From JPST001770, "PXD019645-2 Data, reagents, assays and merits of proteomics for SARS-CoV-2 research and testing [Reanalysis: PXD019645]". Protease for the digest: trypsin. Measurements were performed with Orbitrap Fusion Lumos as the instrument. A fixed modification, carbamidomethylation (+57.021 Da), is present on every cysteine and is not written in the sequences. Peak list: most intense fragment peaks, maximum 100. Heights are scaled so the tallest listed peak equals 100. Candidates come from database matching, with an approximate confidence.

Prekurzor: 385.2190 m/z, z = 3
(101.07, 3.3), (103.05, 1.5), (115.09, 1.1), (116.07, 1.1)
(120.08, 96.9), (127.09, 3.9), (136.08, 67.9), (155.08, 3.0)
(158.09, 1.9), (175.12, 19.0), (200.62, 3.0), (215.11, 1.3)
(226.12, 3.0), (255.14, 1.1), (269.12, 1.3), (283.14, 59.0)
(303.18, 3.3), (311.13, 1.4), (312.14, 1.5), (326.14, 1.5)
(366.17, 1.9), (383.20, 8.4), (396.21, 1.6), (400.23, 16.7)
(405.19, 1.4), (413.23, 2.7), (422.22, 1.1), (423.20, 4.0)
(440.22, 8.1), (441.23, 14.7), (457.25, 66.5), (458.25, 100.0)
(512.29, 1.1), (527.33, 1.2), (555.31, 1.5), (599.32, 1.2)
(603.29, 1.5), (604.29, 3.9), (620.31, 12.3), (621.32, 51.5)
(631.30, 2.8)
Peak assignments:
175.12,y1 +R
413.23,y3 +TH
512.29,y4 +V
599.32,y5 +S
555.31,b5
158.09,y1-NH3
527.33,a5
Leading candidate: RDIGLSVTHR
Confidence in the match: probable
Competing matches: none close
Elemental formula: C48H84N18O15
Precursor mass error: -1.0 ppm
Share of listed intensity explained: 5%
Bonds covered: 4 of 9